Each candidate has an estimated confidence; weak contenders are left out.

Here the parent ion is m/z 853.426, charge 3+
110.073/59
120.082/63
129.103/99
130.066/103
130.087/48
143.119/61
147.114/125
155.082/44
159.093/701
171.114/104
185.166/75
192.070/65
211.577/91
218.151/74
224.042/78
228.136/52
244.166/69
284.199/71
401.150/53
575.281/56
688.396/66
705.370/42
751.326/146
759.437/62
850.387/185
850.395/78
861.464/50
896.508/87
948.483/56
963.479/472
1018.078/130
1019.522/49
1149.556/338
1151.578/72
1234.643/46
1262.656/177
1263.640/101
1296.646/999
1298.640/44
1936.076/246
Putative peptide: RMQGYDVLWLPGMDHAGIATQAK [90%]
Mods: none; Theoretical neutral mass: 2557.2570 Da; Protein match: Valine--tRNA ligase (valS, Q05873); Protein positions: 74-96
Peak annotations: 110.073: immonium H, 129.103: y1-H2O, 130.087: y1-NH3, 143.119: GI-CO internal, 147.114: y1, 155.082: PG internal, 159.093: immonium W, 171.114: GI internal, 218.151: y2, 401.150: PGMD internal, 575.281: b9^2+, 688.396: y7, 705.370: y14^2+, 751.326: b6, 759.437: y8, 850.387: b7, 896.508: y9, 963.479: b8, 1149.556: b9, 1234.643: a10, 1262.656: b10, 1296.646: y13

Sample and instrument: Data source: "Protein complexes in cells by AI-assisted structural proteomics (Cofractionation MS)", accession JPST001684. The sample was taken from Bacillus subtilis subsp. subtilis str. 168. The proteins were cleaved with trypsin. The instrument used was Q Exactive.